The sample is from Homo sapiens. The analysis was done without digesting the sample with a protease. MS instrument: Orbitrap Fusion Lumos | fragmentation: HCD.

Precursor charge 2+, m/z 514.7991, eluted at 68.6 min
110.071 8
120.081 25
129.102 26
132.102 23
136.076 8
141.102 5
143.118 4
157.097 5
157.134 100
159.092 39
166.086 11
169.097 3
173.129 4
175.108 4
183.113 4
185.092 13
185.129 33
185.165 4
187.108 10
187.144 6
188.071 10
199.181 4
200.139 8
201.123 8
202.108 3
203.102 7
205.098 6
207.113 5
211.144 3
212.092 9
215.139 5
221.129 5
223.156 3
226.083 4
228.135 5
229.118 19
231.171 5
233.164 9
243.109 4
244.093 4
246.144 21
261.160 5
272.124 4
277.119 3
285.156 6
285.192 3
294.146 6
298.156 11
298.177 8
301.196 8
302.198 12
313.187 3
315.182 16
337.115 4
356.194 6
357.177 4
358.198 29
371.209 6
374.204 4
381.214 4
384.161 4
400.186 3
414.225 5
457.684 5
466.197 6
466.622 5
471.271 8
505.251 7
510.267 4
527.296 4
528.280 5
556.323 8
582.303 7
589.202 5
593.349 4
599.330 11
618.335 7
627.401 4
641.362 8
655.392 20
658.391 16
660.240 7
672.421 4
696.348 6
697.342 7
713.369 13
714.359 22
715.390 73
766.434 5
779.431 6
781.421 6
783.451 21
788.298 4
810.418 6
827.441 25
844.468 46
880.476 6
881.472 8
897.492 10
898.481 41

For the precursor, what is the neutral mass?
The neutral mass is 1027.584 Da, from (m/z − 1.00728) × 2.

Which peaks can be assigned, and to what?
- y1, 132.10
- a2, 157.13
- imm W, 159.09
- b2, 185.13
- y2-H2O, 228.14
- y2-NH3, 229.12
- y2, 246.14
- internal-GVQ, 285.16
- internal-KGV, 285.19
- y3-H2O, 356.19
- y3-NH3, 357.18
- b3, 371.21
- y3, 374.20
- y7-NH3++, 414.23
- internal-WKGV, 471.27
- b5, 556.32
- a6, 627.40
- y6-NH3, 641.36
- b6, 655.39
- y6, 658.39
- b7-NH3, 766.43
- b7, 783.45
- y7-NH3, 827.44
- y7, 844.47
- b8-NH3, 880.48
- b8, 897.49

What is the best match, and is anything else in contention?
ALWKGVQNL - 99%

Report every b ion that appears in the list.
b2, b3, b5, b6, b7 and b8.